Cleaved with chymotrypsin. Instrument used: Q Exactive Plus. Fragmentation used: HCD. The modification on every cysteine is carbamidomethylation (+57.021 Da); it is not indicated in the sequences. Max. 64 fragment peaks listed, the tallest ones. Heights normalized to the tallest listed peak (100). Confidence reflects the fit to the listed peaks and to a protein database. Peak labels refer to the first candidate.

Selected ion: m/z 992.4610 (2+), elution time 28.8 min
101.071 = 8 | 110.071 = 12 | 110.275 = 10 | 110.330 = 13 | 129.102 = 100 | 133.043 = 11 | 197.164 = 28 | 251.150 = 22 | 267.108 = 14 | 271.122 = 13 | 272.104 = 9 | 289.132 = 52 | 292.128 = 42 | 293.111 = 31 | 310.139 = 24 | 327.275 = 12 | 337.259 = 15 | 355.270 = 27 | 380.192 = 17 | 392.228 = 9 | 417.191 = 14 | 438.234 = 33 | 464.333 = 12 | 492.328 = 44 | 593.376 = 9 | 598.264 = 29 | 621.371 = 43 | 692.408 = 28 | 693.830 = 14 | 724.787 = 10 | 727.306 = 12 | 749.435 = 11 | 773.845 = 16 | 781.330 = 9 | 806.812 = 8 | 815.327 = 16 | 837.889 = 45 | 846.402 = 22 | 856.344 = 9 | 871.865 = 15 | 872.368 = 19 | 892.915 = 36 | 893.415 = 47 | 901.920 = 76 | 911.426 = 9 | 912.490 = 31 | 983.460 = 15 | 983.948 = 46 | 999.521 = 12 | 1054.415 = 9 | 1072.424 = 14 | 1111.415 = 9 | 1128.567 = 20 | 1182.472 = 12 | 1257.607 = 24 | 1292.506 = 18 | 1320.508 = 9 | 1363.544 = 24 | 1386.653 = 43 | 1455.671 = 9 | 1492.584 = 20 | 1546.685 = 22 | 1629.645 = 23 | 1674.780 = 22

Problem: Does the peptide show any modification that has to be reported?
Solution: The answer is no.

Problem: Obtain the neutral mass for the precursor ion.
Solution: Applying (m/z − 1.00728) × 2 yields 1982.907 Da.

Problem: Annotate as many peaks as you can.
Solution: 101.071 = Imm-Q, 110.071 = Imm-H, 133.043 = Imm-C(cam), 251.150 = internal IH, 267.108 = internal HE, 289.132 = internal CK, 292.128 = y2-H2O, 293.111 = y2-NH3, 310.139 = y2, 327.275 = a3, 337.259 = b3-H2O, 355.270 = b3, 380.192 = internal IHE, 417.191 = internal CKQ, 438.234 = y3, 464.333 = a4, 492.328 = b4, 593.376 = a5, 598.264 = y4, 621.371 = b5, 692.408 = b6, 693.830 = b12 2+, 727.306 = y5, 749.435 = b7, 773.845 = b13 2+, 806.812 = y13-NH3 2+, 815.327 = y13 2+, 837.889 = b14 2+, 856.344 = y6, 871.865 = y14 2+, 872.368 = y14 2+ isotope, 892.915 = b15-H2O 2+, 893.415 = b15-NH3 2+, 901.920 = b15 2+, 912.490 = b8, 983.460 = p-H2O 2+, 983.948 = p-NH3 2+, 999.521 = b9, 1054.415 = y8-H2O, 1072.424 = y8, 1128.567 = b10, 1257.607 = b11, 1292.506 = y10, 1363.544 = y11, 1386.653 = b12, 1492.584 = y12, 1546.685 = b13, 1629.645 = y13, 1674.780 = b14

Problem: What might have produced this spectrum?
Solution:
* KIIHEAGYSEEECKQY, high, 99%

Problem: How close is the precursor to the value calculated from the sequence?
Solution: +1.5 ppm, based on a calculated m/z of 992.4595.

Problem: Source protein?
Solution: Guanine nucleotide-binding protein G(i) subunit alpha-1 (GNAI1, P63096), residues 54 to 69.

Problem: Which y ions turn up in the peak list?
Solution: y2, y3, y4, y5, y6, y8, y10, y11, y12, y13 and y14.